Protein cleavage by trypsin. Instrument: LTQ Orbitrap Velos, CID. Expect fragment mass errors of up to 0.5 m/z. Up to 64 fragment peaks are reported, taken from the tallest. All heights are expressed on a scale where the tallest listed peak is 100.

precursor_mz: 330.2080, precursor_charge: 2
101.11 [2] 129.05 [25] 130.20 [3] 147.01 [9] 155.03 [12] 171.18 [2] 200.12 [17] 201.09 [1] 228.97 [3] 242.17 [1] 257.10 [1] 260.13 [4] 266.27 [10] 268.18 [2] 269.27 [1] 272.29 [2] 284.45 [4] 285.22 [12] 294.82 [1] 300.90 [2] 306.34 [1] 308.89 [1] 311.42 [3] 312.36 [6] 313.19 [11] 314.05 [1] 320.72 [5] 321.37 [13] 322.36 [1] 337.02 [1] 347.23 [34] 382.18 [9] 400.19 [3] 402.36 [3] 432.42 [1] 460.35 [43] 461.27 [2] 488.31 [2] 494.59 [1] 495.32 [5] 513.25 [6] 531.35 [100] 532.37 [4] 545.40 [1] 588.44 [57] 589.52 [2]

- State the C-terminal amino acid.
  Lysine [K].

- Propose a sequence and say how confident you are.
  AGALSIK, firm

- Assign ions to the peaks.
  147.01 = y1, 260.13 = y2, 347.23 = y3, 460.35 = y4, 531.35 = y5, 266.27 = y5 2+, 588.44 = y6, 129.05 = b2, 200.12 = b3, 313.19 = b4, 400.19 = b5, 513.25 = b6, 382.18 = b5-H2O, 495.32 = b6-H2O, 101.11 = a2, 285.22 = a4, 321.37 = p-H2O 2+, 461.27 = y4 isotope, 532.37 = y5 isotope, 589.52 = y6 isotope

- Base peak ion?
  m/z 531.35 is due to y5, that is, the last 5 residues (ALSIK), charge 1+.